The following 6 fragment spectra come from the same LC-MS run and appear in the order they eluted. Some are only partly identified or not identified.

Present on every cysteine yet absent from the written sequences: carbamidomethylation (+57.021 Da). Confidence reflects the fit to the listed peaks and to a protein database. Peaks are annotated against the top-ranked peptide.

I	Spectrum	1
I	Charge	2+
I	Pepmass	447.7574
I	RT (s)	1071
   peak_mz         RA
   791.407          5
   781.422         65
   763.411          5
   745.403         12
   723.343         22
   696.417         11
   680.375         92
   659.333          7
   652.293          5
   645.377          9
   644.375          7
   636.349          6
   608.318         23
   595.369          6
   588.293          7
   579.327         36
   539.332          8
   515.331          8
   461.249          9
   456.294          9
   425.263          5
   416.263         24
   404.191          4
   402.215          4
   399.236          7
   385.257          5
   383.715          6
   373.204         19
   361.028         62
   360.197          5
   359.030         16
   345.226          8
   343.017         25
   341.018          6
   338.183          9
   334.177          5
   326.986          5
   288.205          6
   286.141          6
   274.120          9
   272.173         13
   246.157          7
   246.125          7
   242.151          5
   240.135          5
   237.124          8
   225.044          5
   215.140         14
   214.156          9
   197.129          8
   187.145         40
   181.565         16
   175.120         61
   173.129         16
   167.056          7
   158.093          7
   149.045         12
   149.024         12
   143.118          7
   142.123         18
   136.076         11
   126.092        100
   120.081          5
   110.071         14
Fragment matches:
126.092 immonium K(ac)-NH3
136.076 immonium Y
143.118 immonium K(ac)
158.093 y1-NH3
175.120 y1
187.145 a2
197.129 b2-H2O
215.140 b2
246.157 y2
399.236 y3-NH3
416.263 y3
579.327 y4
680.375 y5
763.411 y6-H2O
781.422 y6
Top hit: ITTYK[Acetyl]AR
Confidence: confident
Elemental formula: C40H67N11O12; Bond coverage: 6 of 6; Species: Saccharomyces cerevisiae

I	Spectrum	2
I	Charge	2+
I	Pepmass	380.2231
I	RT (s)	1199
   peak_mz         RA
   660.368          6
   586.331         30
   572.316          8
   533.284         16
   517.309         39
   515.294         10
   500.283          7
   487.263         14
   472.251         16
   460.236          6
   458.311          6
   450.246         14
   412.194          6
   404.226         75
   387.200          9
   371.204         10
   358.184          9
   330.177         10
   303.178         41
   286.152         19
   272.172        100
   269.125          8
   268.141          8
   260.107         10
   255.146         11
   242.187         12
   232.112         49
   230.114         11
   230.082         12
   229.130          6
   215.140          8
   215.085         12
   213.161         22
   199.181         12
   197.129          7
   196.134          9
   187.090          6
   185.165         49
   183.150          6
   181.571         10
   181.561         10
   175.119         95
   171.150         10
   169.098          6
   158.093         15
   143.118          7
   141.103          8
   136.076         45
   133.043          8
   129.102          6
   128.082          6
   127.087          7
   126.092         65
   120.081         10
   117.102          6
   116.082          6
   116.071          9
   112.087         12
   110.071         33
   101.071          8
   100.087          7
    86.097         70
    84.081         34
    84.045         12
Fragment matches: none
Top hit: no confident match

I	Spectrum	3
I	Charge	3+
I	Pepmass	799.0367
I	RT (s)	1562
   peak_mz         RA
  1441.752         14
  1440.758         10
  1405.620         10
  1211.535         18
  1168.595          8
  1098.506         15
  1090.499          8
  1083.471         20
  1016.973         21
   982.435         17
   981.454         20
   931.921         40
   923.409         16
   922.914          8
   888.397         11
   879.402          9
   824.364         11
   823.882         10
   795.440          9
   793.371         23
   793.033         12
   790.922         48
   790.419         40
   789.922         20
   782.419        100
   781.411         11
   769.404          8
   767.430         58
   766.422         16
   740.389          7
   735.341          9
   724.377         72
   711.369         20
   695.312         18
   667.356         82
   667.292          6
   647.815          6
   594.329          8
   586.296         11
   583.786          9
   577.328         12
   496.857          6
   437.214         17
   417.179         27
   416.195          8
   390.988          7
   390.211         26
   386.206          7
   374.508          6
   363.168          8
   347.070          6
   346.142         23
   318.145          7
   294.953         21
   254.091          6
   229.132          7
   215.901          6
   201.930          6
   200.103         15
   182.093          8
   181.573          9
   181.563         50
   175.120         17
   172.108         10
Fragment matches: none
Top hit: unidentified

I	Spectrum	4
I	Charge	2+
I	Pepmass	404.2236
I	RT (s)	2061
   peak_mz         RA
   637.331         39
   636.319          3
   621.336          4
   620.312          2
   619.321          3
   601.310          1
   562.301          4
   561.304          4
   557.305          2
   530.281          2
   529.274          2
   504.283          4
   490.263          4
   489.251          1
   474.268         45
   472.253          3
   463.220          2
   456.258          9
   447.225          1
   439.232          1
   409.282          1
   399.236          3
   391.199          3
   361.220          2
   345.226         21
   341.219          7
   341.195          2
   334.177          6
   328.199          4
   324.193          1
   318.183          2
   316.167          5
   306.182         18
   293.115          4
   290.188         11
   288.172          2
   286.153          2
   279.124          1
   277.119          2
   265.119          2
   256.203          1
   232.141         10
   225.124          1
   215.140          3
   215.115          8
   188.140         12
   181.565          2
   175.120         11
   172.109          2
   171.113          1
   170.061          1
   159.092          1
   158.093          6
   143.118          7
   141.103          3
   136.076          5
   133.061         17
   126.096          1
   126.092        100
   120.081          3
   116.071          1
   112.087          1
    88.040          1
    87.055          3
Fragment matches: none
Top hit: none found

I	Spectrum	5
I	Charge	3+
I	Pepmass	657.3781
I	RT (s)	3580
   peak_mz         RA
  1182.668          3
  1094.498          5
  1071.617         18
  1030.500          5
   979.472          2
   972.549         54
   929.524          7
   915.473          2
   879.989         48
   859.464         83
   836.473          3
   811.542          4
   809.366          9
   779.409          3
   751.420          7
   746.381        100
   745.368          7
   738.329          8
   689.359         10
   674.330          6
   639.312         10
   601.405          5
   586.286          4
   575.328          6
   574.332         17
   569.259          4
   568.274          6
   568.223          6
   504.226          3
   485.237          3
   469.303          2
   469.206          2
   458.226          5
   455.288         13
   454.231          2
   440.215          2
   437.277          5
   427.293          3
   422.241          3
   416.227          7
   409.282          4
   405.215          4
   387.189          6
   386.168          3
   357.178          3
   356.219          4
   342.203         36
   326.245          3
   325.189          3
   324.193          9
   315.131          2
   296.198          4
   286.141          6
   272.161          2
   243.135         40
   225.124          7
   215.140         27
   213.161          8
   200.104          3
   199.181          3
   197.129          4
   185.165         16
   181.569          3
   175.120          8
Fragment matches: none
Top hit: none found

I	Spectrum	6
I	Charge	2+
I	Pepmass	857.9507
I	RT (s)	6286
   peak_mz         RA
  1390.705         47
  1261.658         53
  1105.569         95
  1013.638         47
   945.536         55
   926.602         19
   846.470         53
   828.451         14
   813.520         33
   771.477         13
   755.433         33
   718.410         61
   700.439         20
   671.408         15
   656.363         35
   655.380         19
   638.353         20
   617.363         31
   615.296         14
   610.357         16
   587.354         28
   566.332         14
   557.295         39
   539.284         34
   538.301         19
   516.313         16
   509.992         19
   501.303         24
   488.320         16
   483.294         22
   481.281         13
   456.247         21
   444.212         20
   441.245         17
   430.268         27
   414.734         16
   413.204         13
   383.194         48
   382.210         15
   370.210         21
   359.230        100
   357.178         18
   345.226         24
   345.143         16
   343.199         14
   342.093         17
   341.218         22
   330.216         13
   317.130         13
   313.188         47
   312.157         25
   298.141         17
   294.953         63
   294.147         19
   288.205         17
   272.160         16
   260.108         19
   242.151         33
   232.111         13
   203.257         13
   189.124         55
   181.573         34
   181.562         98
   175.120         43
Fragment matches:
175.120 y1
342.093 b3-NH3
516.313 y4
587.354 y5
700.439 y6
813.520 y7
926.602 y8
1013.638 y9
Top hit: DNEDDLSILIAIIDR
Confidence: fairly confident
Elemental formula: C73H123N19O28; Bond coverage: 7 of 14; Species: Saccharomyces cerevisiae

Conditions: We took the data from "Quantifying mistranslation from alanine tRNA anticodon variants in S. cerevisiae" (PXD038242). The specimen is from Saccharomyces cerevisiae. Experimental condition: material: cells; medium: medium lacking leucine and uracil. Proteolytic enzyme: trypsin. Mass spectrometer Orbitrap Eclipse, fragmentation HCD.